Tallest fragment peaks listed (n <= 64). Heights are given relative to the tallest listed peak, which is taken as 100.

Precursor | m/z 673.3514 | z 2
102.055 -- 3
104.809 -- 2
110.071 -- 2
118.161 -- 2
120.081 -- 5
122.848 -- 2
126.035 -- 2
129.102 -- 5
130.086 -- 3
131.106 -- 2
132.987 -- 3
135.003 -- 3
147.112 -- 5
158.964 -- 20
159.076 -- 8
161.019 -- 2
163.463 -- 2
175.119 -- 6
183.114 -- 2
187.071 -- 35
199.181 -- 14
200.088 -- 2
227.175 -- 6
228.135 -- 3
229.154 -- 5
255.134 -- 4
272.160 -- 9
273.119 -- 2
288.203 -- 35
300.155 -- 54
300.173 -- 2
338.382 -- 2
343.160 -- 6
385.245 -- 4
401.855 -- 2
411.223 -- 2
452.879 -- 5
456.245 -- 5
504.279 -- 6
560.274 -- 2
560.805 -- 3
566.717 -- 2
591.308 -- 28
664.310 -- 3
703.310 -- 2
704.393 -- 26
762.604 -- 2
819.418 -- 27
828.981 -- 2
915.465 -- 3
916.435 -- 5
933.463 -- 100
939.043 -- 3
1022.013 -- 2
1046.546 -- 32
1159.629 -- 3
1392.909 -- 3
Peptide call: GELINDLSTDLR (near certain, 99%)
Theoretical neutral mass: 1344.6885 Da
Intensity explained: 77%
Backbone bonds with an ion: 9 of 11
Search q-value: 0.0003
Species: Nitrososphaera viennensis
Neutral mass: 1344.688 Da
Order not shown by the fragments: G1-E2, T9-D10
Fragment matches:
imm. E	102.055
a2	159.076
y1	175.119
b2	187.071
internal-LI-CO	199.181
internal-LI	227.175
internal-IN	228.135
a3	272.160
y2	288.203
b3	300.155
internal-IND	343.160
internal-LIND	456.245
y4	504.279
y5	591.308
y6	704.393
y7	819.418
y8-NH3	916.435
y8	933.463
y9	1046.546
y10	1159.629

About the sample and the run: Sample species: Nitrososphaera viennensis EN76. The study characterises the membrane protein complexes of the ammonia-oxidizing archaeon Nitrososphaera viennensis to determine the subunit composition of the ammonia monooxygenase (AMO) complex. Membrane proteins from bioreactor-grown cells were separated by blue native PAGE, and gel bands were analysed by proteomics. The main AMO band was further resolved by SDS-Tricine-PAGE, and an AmoC band was digested with trypsin, chymotrypsin or GluC to distinguish AmoC homologs. Conditions of this sample: strain: EN76; material: membrane fraction; medium: freshwater medium with ammonium chloride and pyruvate; setting: continuous bioreactor culture; extract: n-dodecyl-beta-D-maltoside solubilised membrane proteins, gel bands. The enzyme used for digestion was trypsin. Which instrument? Q Exactive HF. These are deconvoluted peaks, so an ion of higher charge, the precursor included, can appear at its 1+ m/z.